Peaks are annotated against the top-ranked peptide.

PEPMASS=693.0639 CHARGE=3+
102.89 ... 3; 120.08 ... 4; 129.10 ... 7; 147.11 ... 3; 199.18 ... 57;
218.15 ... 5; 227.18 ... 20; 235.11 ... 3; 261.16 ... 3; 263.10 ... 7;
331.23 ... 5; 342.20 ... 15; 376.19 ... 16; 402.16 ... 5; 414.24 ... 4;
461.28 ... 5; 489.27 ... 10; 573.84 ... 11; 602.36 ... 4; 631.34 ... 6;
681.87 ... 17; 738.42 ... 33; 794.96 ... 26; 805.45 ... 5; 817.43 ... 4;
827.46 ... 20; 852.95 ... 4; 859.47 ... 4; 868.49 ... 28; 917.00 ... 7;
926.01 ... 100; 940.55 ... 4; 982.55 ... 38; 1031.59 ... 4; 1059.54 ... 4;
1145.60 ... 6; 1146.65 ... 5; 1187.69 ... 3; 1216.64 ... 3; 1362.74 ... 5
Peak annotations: y(1) +K = 147.11; y(2) +A = 218.15; y(3) +I = 331.23; y(7) = 805.45; y(10)++ +GRK = 573.84; y(11)++ +D = 631.34; y(12) +T = 1362.74; y(12)++ = 681.87; y(13)++ +I = 738.42; y(14)++ +L = 794.96; y(15)++ +F = 868.49; y(16)++ +D = 926.01; y(17)++ +L = 982.55; b(2) +IL = 227.18; b(3) +D = 342.20; b(4) +F = 489.27; b(5) +L = 602.36; y(1)-H2O = 129.10; y(16)-H2O++ = 917.00; a(2) = 199.18; a(4) = 461.28; DF-CO internal = 235.11; FL internal = 261.16; DF internal = 263.10; LDF internal = 376.19; imm. F = 120.08
ID: ILDFLITDGRKPFTEIAK, 99%
Formula: C97H157N23O27 | Error: +3.8 ppm | Protein: Lrp-Like Transcriptional regulatory proteins, AsnC family (MMP1137, Q6LY54) | Species: Methanococcus maripaludis | Neutral mass: 2076.170 Da | Residues whose order the peaks leave open: G9-K11, P12-E15

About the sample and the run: Organisms in this study: Nitratidesulfovibrio vulgaris str. Hildenborough and Methanococcus maripaludis S2. Recorded for this sample: treatment: monoculture; material: whole cells; medium: CCMA medium, anaerobic, 37 °C; time: stationary phase. The proteins underwent trypsin digestion. These are HCD spectra acquired on Orbitrap Exploris 480.